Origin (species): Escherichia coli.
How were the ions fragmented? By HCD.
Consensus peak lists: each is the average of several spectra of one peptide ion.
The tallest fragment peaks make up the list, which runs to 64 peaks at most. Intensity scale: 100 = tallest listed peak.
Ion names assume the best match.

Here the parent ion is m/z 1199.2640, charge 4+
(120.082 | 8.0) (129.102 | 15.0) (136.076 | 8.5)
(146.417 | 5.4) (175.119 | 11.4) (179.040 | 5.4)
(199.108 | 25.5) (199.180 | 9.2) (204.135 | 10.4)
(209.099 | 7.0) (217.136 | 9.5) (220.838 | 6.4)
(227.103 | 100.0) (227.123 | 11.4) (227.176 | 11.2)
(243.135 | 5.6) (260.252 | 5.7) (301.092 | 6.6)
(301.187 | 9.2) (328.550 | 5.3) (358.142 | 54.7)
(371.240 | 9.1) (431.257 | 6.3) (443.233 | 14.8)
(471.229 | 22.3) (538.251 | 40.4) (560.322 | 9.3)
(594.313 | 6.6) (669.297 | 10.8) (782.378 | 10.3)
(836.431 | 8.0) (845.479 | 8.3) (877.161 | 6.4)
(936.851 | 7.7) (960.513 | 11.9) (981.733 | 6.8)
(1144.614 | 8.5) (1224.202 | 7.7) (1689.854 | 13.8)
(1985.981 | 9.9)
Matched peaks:
  120.08 imm. F
  129.10 y1-18
  136.08 imm. Y
  204.14 y2
  358.14 PEM internal
  431.26 y4
  471.23 PEMI internal
  538.25 b5
  560.32 y5
  669.30 b6
  782.38 b7
  845.48 y8
  960.51 y9
Likeliest peptide: Q[Gln->pyro-Glu]TVPEMIVMSDTC[Carbamidomethyl]FC[Carbamidomethyl]EYTSHGHC[Carbamidomethyl]GVLC[Carbamidomethyl]EHGVDNDATLENLGK (toss-up, 60%) or none of these (toss-up, 40%)